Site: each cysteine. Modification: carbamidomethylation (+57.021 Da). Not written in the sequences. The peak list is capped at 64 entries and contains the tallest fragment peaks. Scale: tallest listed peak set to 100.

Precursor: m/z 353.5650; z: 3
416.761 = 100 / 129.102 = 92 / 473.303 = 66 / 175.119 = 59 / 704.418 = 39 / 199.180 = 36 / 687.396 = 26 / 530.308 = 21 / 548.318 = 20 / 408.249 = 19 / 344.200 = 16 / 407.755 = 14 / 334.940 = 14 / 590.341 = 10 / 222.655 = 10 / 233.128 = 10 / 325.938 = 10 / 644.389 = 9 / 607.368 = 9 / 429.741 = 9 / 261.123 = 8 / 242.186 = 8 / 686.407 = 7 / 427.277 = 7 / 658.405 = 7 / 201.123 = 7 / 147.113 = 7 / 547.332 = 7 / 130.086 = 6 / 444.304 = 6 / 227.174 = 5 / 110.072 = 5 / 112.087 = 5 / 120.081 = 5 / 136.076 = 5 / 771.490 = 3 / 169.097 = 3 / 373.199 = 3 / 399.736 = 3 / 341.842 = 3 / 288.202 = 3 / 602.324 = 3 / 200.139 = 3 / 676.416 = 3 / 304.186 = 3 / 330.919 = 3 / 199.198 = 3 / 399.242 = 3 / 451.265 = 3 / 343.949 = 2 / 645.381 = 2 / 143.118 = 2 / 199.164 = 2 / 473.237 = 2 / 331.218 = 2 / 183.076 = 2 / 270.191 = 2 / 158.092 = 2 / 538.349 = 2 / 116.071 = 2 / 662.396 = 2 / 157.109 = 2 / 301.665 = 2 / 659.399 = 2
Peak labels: 112.087 = R-NH3 immonium | 136.076 = Y immonium | 157.109 = y1-H2O | 158.092 = y1-NH3 | 175.119 = y1 | 199.180 = a2 | 222.655 = y3(2+) | 227.174 = b2 | 233.128 = int. PY-CO | 242.186 = int. LK | 261.123 = int. PY | 270.191 = int. IR | 304.186 = y4(2+) | 331.218 = y2 | 344.200 = y5-NH3(2+) | 408.249 = y6-NH3(2+) | 416.761 = y6(2+) | 427.277 = y3-NH3 | 444.304 = y3 | 473.303 = y7(2+) | 530.308 = int. PYIR | 590.341 = y4-NH3 | 607.368 = y4 | 687.396 = y5-NH3 | 704.418 = y5
Possible identities:
#1 ILKPYIRR (0.99)
Chemical formula: C50H87N15O10 | Calculated monoisotopic mass: 1057.6760 Da | Matched intensity: 63% | Backbone bonds with an ion: 7 of 7 | Protein match: Cysteine-rich protein 2-binding protein (KAT14, Q9H8E8) | Position in protein: 597-604 | Species: Homo sapiens | Stretches of unproven order: none

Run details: Sample organism: Homo sapiens. The peptides result from digestion with trypsin. Acquired with HCD fragmentation.